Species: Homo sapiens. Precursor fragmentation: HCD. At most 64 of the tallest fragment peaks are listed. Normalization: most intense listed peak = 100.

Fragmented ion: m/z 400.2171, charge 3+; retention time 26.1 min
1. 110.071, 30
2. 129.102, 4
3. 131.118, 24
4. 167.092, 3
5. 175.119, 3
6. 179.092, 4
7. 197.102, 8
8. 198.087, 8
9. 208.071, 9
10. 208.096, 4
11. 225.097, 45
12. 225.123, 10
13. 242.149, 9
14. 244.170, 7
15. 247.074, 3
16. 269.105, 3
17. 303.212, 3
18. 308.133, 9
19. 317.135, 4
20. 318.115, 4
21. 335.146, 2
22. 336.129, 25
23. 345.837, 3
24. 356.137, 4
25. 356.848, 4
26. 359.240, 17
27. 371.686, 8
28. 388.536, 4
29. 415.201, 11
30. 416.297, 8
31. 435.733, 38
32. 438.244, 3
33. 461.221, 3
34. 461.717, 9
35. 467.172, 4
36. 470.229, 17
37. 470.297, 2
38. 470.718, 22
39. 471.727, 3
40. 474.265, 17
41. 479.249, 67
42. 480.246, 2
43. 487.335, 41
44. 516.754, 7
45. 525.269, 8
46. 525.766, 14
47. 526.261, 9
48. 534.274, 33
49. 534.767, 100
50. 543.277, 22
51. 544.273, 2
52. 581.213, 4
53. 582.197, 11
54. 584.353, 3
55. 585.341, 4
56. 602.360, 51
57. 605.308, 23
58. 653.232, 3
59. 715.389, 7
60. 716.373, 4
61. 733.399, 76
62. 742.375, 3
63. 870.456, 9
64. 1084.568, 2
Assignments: 303.21: y2, 416.30: y3, 487.34: y4, 244.17: y4^2, 602.36: y5, 733.40: y6, 870.46: y7, 435.73: y7^2, 479.25: y8^2, 543.28: y9^2, 242.15: b2, 129.10: y1-H2O, 584.35: y5-H2O, 715.39: y6-H2O, 716.37: y6-NH3, 534.27: y9-H2O^2, 534.77: y9-NH3^2, 225.12: b2-NH3, 197.10: int. SH-CO, 225.10: int. SH, 247.07: int. MD, 269.11: int. HM, 356.14: int. SHM, 110.07: Imm-H
Possible identities:
1. LQSHMDALRK | 0.99
Elemental formula: C50H87N17O15S; Calculated mass: 1197.6288 Da; Mass error: +0.5 ppm; Intensity explained: 65%; Observed mass: 1197.629 Da; Order not shown by the fragments: R9-K10